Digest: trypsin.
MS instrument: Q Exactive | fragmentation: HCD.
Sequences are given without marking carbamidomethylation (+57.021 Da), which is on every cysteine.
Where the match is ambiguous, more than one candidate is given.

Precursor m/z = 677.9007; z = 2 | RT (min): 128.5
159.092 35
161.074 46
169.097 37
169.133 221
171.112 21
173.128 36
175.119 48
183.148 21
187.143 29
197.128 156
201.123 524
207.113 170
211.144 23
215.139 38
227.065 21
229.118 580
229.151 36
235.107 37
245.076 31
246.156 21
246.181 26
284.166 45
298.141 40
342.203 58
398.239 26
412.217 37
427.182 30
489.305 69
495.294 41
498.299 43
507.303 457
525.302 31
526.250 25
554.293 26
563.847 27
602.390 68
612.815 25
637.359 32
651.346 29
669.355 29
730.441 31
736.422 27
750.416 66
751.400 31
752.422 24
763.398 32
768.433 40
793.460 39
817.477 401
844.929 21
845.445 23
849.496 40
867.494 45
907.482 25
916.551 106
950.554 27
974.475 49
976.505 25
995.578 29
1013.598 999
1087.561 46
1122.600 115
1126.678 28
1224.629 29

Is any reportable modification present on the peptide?
Nope.

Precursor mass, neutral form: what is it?
Take the m/z, subtract 1.00728, multiply what remains by 2, and you get 1353.787 Da.

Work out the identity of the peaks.
246.18 → y_2
489.31 → y_5
602.39 → y_6
730.44 → y_7
817.48 → y_8
916.55 → y_9
1013.60 → y_10
507.30 → y_10(2+)
1126.68 → y_11
563.85 → y_11(2+)
229.12 → b_2
342.20 → b_3
229.15 → y_2-17
995.58 → y_10-18
498.30 → y_10-18(2+)
201.12 → a_2
169.13 → int PV-28
171.11 → int LG
183.15 → int IP-28
197.13 → int PV
211.14 → int IP
412.22 → int PVSQ
525.30 → int PVSQL

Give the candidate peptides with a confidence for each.
DIIPVSQLGSVVK
Probability: 99%

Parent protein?
DNA polymerase III subunit gamma/tau (dnaX, O67707), residues 357 to 369.

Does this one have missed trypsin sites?
None.

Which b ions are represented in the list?
b2 and b3.

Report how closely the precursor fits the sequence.
The calculated m/z is 677.9007, so the error is +0.1 ppm.